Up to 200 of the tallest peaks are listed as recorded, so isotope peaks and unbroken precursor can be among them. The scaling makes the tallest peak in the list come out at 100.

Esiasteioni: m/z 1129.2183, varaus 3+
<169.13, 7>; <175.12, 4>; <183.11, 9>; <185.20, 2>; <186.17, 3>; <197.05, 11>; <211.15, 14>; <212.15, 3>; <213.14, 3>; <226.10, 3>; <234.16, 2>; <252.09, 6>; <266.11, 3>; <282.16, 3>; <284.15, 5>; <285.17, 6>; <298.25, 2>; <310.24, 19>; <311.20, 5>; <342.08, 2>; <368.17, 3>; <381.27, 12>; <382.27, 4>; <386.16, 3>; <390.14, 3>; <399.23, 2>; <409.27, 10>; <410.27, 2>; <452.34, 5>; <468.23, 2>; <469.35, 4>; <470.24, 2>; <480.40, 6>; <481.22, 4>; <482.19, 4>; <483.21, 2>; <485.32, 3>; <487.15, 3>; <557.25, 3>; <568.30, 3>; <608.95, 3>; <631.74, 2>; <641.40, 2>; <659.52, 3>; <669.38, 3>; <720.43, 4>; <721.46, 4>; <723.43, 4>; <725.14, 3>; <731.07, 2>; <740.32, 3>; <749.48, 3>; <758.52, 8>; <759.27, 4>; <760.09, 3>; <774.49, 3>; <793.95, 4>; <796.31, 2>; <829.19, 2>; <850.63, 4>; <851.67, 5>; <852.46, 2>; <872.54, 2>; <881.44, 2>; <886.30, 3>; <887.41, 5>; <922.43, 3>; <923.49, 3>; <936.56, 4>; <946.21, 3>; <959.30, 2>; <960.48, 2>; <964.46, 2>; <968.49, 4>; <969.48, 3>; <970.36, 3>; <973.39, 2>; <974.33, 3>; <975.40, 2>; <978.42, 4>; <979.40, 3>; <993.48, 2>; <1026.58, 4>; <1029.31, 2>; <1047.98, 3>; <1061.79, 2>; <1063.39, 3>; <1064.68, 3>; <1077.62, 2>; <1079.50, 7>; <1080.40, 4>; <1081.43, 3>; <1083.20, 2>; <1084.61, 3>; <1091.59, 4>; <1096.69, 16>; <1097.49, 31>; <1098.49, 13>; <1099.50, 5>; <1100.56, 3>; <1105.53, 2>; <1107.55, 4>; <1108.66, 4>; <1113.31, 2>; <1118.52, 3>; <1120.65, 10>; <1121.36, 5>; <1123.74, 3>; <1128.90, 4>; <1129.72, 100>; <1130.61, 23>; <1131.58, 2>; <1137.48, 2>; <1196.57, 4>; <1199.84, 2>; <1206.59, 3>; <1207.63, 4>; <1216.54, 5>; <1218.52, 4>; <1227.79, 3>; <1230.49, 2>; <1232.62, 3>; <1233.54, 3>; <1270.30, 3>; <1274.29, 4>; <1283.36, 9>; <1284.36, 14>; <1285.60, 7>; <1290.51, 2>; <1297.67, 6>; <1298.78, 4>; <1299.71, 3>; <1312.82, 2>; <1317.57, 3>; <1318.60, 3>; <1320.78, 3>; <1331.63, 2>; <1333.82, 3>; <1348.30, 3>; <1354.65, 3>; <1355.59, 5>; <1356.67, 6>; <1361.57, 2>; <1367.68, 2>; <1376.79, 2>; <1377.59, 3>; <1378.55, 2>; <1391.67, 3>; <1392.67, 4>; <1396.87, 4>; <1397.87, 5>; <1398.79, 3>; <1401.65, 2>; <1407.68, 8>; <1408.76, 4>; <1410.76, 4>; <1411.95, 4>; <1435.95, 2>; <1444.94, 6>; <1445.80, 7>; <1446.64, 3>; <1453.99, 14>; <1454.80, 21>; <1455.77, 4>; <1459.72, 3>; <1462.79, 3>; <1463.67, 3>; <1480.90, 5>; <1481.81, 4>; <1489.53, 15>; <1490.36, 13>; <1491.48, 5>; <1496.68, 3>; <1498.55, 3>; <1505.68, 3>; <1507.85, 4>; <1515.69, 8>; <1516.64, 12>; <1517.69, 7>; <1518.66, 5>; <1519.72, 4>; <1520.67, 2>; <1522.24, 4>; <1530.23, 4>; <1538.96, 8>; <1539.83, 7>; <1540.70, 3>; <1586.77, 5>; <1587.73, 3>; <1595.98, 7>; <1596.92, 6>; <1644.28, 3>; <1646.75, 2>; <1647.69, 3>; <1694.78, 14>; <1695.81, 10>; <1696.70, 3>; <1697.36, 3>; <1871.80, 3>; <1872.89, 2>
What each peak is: nothing assigned
Peptide candidates: unassigned
Observed mass: 3384.633 Da

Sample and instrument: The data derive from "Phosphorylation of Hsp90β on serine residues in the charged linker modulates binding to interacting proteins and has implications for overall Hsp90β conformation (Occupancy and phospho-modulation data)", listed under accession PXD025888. The biological source of the sample is Homo sapiens. Analysis was carried out on Orbitrap Fusion. Fragments were measured at unit resolution, so match them within 0.5 m/z.